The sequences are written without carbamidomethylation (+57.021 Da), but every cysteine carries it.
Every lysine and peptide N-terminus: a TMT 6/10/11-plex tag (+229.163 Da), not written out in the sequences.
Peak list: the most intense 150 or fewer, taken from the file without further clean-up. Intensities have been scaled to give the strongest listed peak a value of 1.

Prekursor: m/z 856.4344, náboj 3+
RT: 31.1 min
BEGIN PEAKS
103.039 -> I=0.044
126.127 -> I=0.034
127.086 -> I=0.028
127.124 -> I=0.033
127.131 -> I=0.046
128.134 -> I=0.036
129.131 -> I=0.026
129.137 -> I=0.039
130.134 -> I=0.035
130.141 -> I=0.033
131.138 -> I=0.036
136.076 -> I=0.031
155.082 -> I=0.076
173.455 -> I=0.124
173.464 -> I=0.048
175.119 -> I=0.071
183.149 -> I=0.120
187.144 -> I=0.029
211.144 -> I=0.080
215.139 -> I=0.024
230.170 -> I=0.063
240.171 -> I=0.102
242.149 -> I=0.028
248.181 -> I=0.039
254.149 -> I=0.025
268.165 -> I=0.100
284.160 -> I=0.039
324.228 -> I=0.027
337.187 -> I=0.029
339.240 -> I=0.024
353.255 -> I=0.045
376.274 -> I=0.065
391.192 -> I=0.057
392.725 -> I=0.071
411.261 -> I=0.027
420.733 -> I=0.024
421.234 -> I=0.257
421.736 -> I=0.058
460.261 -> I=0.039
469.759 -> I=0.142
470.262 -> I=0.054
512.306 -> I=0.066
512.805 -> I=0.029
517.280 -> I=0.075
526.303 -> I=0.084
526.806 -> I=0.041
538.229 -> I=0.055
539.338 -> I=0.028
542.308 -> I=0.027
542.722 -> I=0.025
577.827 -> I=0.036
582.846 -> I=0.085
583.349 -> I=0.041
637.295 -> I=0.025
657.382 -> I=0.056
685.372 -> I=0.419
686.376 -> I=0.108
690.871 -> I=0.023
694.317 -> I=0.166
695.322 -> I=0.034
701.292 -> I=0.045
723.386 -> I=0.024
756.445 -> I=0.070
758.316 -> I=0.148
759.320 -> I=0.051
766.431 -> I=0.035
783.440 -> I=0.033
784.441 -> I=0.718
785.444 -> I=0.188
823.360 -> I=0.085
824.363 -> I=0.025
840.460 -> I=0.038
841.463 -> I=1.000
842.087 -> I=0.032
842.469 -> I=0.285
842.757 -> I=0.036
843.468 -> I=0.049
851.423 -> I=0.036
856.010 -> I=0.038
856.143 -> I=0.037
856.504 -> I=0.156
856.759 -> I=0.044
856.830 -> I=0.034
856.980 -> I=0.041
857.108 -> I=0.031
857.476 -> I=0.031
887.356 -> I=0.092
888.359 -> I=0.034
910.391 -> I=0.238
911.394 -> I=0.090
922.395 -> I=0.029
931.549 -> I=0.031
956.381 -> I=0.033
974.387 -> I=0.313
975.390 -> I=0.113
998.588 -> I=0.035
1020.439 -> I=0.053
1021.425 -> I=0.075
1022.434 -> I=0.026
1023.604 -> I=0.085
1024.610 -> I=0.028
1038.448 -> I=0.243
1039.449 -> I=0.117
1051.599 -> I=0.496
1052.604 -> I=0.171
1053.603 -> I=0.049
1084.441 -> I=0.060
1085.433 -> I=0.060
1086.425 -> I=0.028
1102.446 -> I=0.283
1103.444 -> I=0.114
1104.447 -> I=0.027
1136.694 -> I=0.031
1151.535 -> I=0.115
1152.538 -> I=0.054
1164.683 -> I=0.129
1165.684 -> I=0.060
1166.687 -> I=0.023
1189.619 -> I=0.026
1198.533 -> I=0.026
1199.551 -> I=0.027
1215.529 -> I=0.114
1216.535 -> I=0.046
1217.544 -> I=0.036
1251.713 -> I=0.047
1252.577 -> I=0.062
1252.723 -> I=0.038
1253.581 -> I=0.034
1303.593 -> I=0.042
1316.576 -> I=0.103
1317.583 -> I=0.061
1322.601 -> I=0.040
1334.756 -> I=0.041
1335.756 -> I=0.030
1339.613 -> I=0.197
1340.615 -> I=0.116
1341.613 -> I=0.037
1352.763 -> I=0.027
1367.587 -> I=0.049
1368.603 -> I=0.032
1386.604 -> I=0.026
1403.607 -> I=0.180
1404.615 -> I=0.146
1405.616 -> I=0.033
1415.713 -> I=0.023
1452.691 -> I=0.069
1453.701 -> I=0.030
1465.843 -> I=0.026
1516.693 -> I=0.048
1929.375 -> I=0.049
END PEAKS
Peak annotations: tag reporter = 126.127, internal-GP-28 = 127.086, tag reporter = 127.124, tag reporter = 127.131, tag reporter = 128.134, tag reporter = 129.131, tag reporter = 129.137, tag reporter = 130.134, tag reporter = 130.141, tag reporter = 131.138, imm Y = 136.076, internal-GP = 155.082, y1 = 175.119, internal-PL-28 = 183.149, internal-TL-28 = 187.144, internal-PL = 211.144, internal-TL = 215.139, whole tag = 230.170, internal-LQ = 242.149, internal-VGP = 254.149, internal-PAV = 268.165, internal-PLI = 324.228, y3 = 391.192, internal-PLIS = 411.261, b2 = 460.261, internal-PLIST = 512.306, b3 = 517.280, y4 = 538.229, y9-18^2 = 542.722, y5-64 = 637.295, b5 = 685.372, b5+i = 686.376, y6-64 = 694.317, y6-64+i = 695.322, y5 = 701.292, a6 = 756.445, y6 = 758.316, y6+i = 759.320, b6-18 = 766.431, b6 = 784.441, b6+i = 785.444, y7-64 = 823.360, y7-64+i = 824.363, b7 = 841.463, b7+i = 842.469, b7+2i = 843.468, y7 = 887.356, y7+i = 888.359, y8-64 = 910.391, y8-64+i = 911.394, y8-18 = 956.381, y8 = 974.387, y8+i = 975.390, a9 = 1023.604, a9+i = 1024.610, y9-64 = 1038.448, y9-64+i = 1039.449, b9 = 1051.599, b9+i = 1052.604, b9+2i = 1053.603, y9-18 = 1084.441, y9 = 1102.446, y9+i = 1103.444, y9+2i = 1104.447, a10 = 1136.694, y10-64 = 1151.535, y10-64+i = 1152.538, b10 = 1164.683, b10+i = 1165.684, b10+2i = 1166.687, y10 = 1215.529, y10+i = 1216.535, y10+2i = 1217.544, b11 = 1251.713, y11-64 = 1252.577, b11+i = 1252.723, y11-64+i = 1253.581, y11 = 1316.576, y11+i = 1317.583, b12-18 = 1334.756, b12-18+i = 1335.756, y12-64 = 1339.613, y12-64+i = 1340.615, y12-64+2i = 1341.613, b12 = 1352.763, y12 = 1403.607, y12+i = 1404.615, y12+2i = 1405.616, y13-64 = 1452.691, y13-64+i = 1453.701, b13 = 1465.843, y13 = 1516.693
Match: TEGPAVGPLISTLQSEGYM[Oxidation]SER
ID confidence: 0.99
Mods: oxidation on M19
Calculated monoisotopic mass: 2566.2788 Da
Precursor mass error: +1.0 ppm
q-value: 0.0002
Protein: Golgi-associated RAB2 interactor protein 3 (GARIN3, Q8TC56)
Position in protein: 390-411
Precursor neutral mass: 2566.281 Da
Order not shown by the fragments: T1-E2, P4-A5, P8-L9, S20-E21

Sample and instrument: Taxonomy: Homo sapiens. Sample conditions: material: sperm from semen; clinical group: normal. Proteolytic enzyme: trypsin. Spectra were acquired by HCD fragmentation; the instrument was Orbitrap Fusion.